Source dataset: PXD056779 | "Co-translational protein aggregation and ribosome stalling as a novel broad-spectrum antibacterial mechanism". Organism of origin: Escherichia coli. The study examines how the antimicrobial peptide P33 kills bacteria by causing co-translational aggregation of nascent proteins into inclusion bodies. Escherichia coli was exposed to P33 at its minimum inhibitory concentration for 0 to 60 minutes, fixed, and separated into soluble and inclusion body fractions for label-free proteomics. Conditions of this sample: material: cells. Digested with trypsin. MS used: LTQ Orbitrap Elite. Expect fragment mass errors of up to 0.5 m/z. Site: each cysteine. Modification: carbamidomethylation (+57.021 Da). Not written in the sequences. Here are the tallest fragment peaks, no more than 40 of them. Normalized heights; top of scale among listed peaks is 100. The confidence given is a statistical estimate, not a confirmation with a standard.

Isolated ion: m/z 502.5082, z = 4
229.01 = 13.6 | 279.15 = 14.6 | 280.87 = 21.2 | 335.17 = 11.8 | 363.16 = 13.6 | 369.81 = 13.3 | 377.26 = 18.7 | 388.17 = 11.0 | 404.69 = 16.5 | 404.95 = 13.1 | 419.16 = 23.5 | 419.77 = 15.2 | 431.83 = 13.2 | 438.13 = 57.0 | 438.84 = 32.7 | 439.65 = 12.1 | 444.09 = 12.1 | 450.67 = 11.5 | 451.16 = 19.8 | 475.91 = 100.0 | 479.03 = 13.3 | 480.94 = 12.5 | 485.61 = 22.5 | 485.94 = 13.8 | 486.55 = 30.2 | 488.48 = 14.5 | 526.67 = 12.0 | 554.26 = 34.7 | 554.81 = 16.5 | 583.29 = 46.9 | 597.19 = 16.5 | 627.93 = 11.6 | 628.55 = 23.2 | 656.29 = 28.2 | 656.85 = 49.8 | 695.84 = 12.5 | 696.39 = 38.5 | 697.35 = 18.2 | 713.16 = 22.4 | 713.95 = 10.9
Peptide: LRDVVIGM(+15.99)GACTDSKVNR [0.90]
Chemical formula: C81H143N27O28S2; Precursor error: -0.0 ppm; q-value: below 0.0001; From protein: Purine nucleoside phosphorylase DeoD-type (deoD, P0ABP9); Taxon: Escherichia coli; Stretches of unproven order: L1-V5, G9-K15, V16-R18
Peak assignments: 388.17 y(3), 554.26 y(10)^2+, 627.93 y(11)^2+, 656.29 y(12)^2+, 438.13 y(12)^3+, 713.16 y(13)^2+, 475.91 y(13)^3+, 583.29 b(5), 696.39 b(6), 377.26 b(7)^2+, 697.35 b(6) M+1